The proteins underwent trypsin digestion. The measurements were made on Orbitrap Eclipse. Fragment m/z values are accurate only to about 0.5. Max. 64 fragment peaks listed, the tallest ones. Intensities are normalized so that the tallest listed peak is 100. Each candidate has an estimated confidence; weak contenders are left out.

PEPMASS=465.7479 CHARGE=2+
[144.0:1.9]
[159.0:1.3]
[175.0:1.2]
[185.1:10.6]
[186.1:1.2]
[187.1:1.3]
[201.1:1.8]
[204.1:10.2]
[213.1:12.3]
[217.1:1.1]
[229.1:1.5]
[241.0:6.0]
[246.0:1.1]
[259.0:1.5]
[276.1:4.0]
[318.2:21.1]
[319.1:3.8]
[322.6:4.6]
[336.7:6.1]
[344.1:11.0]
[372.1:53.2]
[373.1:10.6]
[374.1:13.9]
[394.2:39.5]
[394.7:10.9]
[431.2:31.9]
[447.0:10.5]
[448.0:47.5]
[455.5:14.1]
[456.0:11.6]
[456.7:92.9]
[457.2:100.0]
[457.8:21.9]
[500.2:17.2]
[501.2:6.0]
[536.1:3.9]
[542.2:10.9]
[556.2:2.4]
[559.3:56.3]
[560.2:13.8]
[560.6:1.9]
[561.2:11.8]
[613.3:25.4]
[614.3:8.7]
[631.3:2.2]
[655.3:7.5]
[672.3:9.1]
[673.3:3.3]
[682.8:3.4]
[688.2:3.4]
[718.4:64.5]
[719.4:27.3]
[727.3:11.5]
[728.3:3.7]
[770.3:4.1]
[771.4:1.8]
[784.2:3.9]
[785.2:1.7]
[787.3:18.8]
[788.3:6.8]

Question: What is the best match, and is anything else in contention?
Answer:
  (ac)-TDIQLNGK	0.99

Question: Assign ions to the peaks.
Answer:
204.1 y2
318.2 y3
431.2 y4
559.3 y5
672.3 y6
336.7 y6(2+)
787.3 y7
394.2 y7(2+)
144.0 b1
372.1 b3
500.2 b4
613.3 b5
727.3 b6
784.2 b7
542.2 y5-NH3
655.3 y6-NH3
770.3 y7-NH3
241.0 b2-H2O
344.1 a3
456.7 precursor-H2O(2+)
373.1 b3 M+1
501.2 b4 M+1
560.2 y5 M+1
614.3 b5 M+1
673.3 y6 M+1
728.3 b6 M+1
771.4 y7-NH3 M+1
785.2 b7 M+1
788.3 y7 M+1

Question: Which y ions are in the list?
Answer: y2, y3, y4, y5, y6 and y7.

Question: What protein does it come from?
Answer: Cyclin CCL1 (CCL1, P37366), residues 2 to 9.